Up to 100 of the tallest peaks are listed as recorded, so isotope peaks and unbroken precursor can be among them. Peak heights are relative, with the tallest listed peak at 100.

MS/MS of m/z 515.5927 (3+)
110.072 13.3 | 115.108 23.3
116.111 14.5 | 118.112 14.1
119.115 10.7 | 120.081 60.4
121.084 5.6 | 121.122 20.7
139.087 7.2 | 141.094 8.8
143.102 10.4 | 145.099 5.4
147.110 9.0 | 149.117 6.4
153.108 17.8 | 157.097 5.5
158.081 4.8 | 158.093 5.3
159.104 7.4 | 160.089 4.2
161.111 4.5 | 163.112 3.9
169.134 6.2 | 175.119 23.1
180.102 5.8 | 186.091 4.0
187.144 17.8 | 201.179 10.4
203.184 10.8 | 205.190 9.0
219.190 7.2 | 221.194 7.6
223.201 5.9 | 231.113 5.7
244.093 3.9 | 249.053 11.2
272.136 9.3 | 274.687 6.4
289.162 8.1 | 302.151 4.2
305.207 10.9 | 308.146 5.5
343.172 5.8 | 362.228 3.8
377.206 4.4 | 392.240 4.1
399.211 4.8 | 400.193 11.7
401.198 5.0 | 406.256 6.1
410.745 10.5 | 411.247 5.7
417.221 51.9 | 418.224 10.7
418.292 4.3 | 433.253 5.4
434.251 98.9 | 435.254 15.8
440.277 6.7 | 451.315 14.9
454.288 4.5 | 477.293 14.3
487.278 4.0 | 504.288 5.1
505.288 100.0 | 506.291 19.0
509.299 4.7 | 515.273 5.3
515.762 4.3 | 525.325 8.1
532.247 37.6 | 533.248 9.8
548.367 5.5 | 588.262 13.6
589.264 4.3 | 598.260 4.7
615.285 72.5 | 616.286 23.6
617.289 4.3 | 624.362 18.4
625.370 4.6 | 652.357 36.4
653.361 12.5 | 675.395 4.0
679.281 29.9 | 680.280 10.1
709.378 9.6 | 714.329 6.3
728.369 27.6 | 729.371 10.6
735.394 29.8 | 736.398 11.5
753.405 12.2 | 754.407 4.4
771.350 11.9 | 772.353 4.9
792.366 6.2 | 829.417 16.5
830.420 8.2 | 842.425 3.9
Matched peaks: 175.119 is y1 +R; 289.162 is y2 +N; 417.221 is y3 +Q; 532.247 is y4 +D; 679.281 is y5 +M[Oxidation]; 792.366 is y6 +I; 434.251 is b1 +[iTRAQ8plex]-E; 505.288 is b2 +A; 652.357 is b3 +F; 753.405 is b4 +T; 158.093 is y1-NH3; 272.136 is y2-NH3; 399.211 is y3-H2O; 400.193 is y3-NH3; 615.285 is y5-CH4SO; 728.369 is y6-CH4SO; 829.417 is y7-CH4SO; 487.278 is b2-H2O; 735.394 is b4-H2O; 406.256 is a1; 477.293 is a2; 624.362 is a3; 244.093 is internal DQ; 115.108 is tag reporter; 116.111 is tag reporter; 118.112 is tag reporter; 119.115 is tag reporter; 121.122 is tag reporter; 401.198 is y3-NH3 M+1; 418.224 is y3 M+1; 435.254 is b1 M+1; 506.291 is b2 M+1; 533.248 is y4 M+1; 616.286 is y5-CH4SO M+1; 617.289 is y5-CH4SO M+2; 625.370 is a3 M+1; 653.361 is b3 M+1; 680.280 is y5 M+1; 729.371 is y6-CH4SO M+1; 736.398 is b4-H2O M+1; 754.407 is b4 M+1; 830.420 is y7-CH4SO M+1
Match: [iTRAQ8plex]-EAFTIM[Oxidation]DQNR
How sure: 98%
Other possibilities: none found
Molecular formula: C58[13C]7H105N18[15N]O22S

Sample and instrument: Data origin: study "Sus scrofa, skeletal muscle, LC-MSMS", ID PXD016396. Source organism: Sus scrofa domesticus. Recorded for this sample: run type: fraction series; strain: Duroc x Landrace x Large White crossbred; material: longissimus dorsi skeletal muscle; multiplexed diets: control (1.31% lysine), lysine deficiency (0.83% lysine), lysine rescue, pooled reference; fraction: 14. The proteins had been digested by trypsin. MS2 spectra: HCD, acquired on Orbitrap Fusion.